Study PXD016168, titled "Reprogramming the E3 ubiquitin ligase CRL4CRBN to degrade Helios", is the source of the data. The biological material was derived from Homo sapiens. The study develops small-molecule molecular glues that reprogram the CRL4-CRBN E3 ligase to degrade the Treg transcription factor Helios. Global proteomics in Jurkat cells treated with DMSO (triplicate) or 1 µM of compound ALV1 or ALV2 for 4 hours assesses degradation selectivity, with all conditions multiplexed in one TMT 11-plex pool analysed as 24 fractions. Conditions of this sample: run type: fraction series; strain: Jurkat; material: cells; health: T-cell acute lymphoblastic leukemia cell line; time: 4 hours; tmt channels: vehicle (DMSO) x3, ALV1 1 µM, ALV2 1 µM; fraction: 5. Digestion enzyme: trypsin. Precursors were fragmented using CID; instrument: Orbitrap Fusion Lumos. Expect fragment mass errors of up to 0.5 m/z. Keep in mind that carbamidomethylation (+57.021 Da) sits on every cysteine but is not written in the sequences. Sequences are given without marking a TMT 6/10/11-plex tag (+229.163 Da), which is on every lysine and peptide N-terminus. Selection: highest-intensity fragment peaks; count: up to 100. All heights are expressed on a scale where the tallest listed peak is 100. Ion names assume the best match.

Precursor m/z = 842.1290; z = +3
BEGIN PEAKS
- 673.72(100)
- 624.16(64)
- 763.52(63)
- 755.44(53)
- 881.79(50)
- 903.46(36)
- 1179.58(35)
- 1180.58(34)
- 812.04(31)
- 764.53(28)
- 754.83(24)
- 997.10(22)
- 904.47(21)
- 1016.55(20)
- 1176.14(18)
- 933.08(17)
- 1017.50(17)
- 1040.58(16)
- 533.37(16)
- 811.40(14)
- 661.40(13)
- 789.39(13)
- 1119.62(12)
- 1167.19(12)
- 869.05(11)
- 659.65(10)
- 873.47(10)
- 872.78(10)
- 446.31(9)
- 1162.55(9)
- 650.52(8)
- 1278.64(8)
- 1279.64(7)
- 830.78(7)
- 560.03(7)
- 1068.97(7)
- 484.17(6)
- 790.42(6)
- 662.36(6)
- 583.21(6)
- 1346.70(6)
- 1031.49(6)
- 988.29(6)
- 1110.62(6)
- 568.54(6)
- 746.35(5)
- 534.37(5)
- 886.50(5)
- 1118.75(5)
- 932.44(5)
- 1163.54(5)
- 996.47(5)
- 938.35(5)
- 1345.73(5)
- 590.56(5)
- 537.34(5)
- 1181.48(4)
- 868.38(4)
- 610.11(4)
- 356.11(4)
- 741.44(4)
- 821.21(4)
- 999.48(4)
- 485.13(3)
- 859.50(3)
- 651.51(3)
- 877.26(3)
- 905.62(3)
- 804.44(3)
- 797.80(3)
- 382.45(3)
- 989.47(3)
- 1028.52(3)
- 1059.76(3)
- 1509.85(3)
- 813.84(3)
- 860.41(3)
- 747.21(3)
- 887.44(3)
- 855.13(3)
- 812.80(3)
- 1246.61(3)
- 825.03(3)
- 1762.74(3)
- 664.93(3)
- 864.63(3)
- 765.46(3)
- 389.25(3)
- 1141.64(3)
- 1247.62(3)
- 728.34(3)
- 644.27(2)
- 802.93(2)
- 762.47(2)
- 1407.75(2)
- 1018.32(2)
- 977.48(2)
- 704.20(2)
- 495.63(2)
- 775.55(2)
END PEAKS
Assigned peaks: y3 +TIR = 389.25, y4 +G = 446.31, y5 +S = 533.37, y6 +Q = 661.40, y7 +Q = 789.39, y8 +N = 903.46, y9 +L = 1016.55, y10 +Y = 1179.58, y11 +V = 1278.64, y15 2+ = 881.79, b3 +IGH = 537.34, b4 +L = 650.52, b5 +L = 763.52, b8 +PEE = 1118.75, b9 +Q = 1246.61, b9 2+ = 624.16, b10 +V = 1345.73, b10 2+ = 673.72, b11 2+ +Y = 754.83, b12 2+ +L = 811.40, y9-NH3 = 999.48, y10-NH3 = 1162.55, y15-H2O 2+ or y15-NH3 2+ = 872.78, y5 isotope = 534.37, b4 isotope = 651.51, y6 isotope = 662.36, b5 isotope = 764.53, y7 isotope = 790.42, y8 isotope = 904.47, y9 isotope = 1017.50, y10-NH3 isotope = 1163.54, b9 isotope = 1247.62, y11 isotope = 1279.64
Call: IGHLLPEEQVYLNQQSGTIR (confidence 99%)
PTMs: only the fixed ones
Chemical formula: C109[13C]4H183N30[15N]O34
Calculated mass: 2523.3648 Da
Precursor error: +0.1 ppm
Intensity explained: 58%
Bond coverage: 13 of 19
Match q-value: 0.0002
Measured neutral mass: 2523.365 Da
Residues the ladder does not order: I1-H3, P6-E8, T18-R20